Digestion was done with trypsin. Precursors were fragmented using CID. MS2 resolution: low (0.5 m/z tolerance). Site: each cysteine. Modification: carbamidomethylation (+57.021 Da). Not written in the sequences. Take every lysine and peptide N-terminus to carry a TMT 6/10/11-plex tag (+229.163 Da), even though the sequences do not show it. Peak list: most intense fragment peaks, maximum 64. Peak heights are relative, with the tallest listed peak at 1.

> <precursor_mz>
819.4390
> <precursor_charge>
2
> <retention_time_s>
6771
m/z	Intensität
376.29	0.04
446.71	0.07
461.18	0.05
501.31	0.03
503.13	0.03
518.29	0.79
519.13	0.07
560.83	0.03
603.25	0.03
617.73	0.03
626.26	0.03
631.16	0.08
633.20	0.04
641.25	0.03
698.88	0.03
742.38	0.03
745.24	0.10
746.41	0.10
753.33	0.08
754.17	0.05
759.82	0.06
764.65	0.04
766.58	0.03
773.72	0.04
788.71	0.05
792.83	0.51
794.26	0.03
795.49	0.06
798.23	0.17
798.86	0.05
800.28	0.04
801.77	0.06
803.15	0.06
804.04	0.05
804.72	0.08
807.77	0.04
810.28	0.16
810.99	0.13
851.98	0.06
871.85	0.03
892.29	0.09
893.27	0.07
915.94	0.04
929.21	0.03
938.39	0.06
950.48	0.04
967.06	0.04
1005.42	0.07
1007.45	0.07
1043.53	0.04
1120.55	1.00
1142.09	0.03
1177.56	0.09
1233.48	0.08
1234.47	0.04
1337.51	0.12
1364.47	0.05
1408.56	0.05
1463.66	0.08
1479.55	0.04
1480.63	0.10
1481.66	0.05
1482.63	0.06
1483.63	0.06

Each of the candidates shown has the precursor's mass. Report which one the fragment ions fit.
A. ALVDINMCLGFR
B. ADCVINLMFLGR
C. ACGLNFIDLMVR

The answer is C. Match counts for b and y ions: 2 for A, 3 for B and 17 for C.

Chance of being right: 99%
Peak identities: 633.20 y5, 746.41 y6, 1007.45 y8, 1120.55 y9, 1177.56 y10, 1337.51 y11, 461.18 b2, 631.16 b4, 745.24 b5, 892.29 b6, 1005.42 b7, 1233.48 b9, 1364.47 b10, 1463.66 b11, 603.25 a4, 518.29 y4 or b3, 810.28 precursor-18^2, 1234.47 b9 iso1